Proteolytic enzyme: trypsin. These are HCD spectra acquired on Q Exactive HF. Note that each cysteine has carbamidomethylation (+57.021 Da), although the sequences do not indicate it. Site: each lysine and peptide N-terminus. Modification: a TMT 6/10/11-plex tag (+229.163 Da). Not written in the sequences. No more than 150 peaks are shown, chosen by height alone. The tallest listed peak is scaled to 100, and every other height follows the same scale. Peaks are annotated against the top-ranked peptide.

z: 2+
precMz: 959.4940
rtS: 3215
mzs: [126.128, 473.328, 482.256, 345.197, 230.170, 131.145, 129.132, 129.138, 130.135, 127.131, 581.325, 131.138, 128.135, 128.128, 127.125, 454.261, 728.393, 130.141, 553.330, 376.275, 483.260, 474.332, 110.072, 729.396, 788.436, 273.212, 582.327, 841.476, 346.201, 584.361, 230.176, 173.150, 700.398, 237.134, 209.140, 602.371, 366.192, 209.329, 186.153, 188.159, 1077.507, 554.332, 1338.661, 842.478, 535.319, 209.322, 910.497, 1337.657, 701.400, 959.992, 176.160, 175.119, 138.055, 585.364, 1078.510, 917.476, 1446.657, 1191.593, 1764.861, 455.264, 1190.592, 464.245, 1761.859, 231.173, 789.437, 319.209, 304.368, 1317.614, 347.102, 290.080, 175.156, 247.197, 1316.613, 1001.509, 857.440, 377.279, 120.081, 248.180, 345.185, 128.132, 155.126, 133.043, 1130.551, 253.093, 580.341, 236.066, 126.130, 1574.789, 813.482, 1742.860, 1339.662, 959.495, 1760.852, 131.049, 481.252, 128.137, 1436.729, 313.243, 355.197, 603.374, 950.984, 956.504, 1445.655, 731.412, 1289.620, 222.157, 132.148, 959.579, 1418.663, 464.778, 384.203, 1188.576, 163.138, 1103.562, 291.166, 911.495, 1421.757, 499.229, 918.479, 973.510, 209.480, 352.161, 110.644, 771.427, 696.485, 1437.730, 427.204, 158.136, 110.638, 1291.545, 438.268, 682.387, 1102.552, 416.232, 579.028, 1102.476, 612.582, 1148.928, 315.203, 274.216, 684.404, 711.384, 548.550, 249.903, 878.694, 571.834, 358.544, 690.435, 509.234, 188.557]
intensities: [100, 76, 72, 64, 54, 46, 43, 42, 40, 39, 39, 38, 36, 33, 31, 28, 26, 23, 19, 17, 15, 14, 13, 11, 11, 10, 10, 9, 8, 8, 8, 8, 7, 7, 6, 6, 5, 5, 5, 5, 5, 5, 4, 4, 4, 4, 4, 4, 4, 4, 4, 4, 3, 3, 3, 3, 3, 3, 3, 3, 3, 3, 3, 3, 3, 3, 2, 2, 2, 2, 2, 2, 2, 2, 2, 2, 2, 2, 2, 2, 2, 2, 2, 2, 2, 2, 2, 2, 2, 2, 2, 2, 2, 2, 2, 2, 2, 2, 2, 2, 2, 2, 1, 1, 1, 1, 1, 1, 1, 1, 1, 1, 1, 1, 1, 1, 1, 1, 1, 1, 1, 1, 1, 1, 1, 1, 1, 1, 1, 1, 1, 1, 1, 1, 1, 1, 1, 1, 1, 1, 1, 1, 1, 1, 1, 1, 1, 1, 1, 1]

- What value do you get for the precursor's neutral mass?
  The value is 1916.973 Da, the product of (m/z − 1.00728) and 2.

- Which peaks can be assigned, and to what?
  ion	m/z
y1	376.275
y2	473.328
y3	602.371
y4	731.412
y5	788.436
y6	917.476
y7	1077.507
y8	1190.592
y9	1337.657
y10	1436.729
b1	345.197
b2	482.256
b3	581.325
b4	728.393
b5	841.476
b6	1001.509
b7	1130.551
b9	1316.613
b10	1445.655
y3-H2O	584.361
b2-H2O	464.245
a2	454.261
a3	553.330
a4	700.398
a5	813.482
a6	973.510
a7	1102.552
p-NH3++	950.984
p++	959.495
internal HV-CO	209.140
internal HV	237.134
internal CE	290.080
internal CEG	347.102
internal HVF	384.203
imm(H)	110.072
imm(F)	120.081
imm(C(cam))	133.043
whole tag	230.170
reporter	126.128
reporter	126.130
reporter	127.125
reporter	127.131
reporter	128.128
reporter	128.132
reporter	128.135
reporter	128.137
reporter	129.132
reporter	129.138
reporter	130.135
reporter	130.141
reporter	131.138
reporter	131.145
reporter 13C	132.148
whole tag 13C	231.173
b1 13C	346.201
y1 13C	377.279
a2 13C	455.264
y2 13C	474.332
b2 13C	483.260
a3 13C	554.332
b3 13C	582.327
y3-H2O 13C	585.364
y3 13C	603.374
a4 13C	701.400
b4 13C	729.396
y5 13C	789.437
b5 13C	842.478
y6 13C	918.479
p++ 13C	959.992
y7 13C	1078.510
a7 13C	1103.562
y8 13C	1191.593
b9 13C	1317.614
y9 13C	1338.661
y9 13C2	1339.662
y10 13C	1437.730

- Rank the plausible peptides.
  DHVFLCEGEEPK (99%)